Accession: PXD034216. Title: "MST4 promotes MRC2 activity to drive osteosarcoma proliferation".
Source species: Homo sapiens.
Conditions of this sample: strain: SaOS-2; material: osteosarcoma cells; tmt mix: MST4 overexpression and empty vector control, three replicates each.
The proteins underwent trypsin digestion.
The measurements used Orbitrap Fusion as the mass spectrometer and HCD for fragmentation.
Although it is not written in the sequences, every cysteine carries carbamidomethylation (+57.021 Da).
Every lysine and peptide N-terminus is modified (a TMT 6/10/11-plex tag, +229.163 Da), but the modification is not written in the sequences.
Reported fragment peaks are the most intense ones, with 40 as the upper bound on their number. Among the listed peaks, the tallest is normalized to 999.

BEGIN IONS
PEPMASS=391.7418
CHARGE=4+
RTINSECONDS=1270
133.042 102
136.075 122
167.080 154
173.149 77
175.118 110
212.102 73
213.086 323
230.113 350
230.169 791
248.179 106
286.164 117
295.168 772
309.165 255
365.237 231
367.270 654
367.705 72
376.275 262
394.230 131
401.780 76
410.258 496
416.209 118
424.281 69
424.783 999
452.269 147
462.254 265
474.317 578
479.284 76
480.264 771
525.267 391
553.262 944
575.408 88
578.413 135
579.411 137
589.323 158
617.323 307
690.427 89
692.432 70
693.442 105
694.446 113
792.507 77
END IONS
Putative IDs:
#1 YSHVN[Deamidated]KK (0.99)
Molecular formula: C63[13C]12H121N14[15N]3O18
Monoisotopic mass: 1562.9389 Da
Precursor mass error: -0.5 ppm
Explained intensity: 52%
Cleavages seen: 5 of 6
Organism: Homo sapiens
Peak assignments:
ion	m/z
y3^2	424.783
intact tag	230.169
b2	480.264
y2^2	367.270
y4^2	474.317
b3	617.323
b2-H2O	462.254
y1	376.275
b3^2	309.165
a1	365.237
a3	589.323
a2	452.269
Imm-Y	136.075
b5^2	416.209